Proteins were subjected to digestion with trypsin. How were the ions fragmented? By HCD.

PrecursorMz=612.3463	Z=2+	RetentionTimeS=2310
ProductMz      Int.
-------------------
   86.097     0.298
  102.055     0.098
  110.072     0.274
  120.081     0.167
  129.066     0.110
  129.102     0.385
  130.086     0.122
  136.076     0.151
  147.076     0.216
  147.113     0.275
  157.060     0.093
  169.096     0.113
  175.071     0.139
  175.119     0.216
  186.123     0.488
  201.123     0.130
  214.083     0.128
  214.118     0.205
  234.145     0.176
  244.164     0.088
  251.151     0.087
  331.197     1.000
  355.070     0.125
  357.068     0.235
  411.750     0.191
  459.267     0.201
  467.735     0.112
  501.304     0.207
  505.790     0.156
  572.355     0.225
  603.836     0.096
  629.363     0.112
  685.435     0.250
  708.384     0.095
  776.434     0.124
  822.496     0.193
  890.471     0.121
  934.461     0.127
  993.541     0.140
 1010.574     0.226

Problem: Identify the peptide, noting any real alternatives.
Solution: NVSTHLIGNIR - confident, 99%

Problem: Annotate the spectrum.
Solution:
175.119,y1 +R
459.267,y4 +GNI
572.355,y5 +I
685.435,y6 +L
822.496,y7 +H
411.750,y7++
1010.574,y9 +ST
505.790,y9++
214.118,b2 +NV
993.541,y9-NH3
186.123,a2
603.836,precursor-NH3++
251.151,internal-HL
86.097,imm. L/I
110.072,imm. H

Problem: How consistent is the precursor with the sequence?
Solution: The calculated m/z equals 612.3464; accordingly, the error equals -0.1 ppm.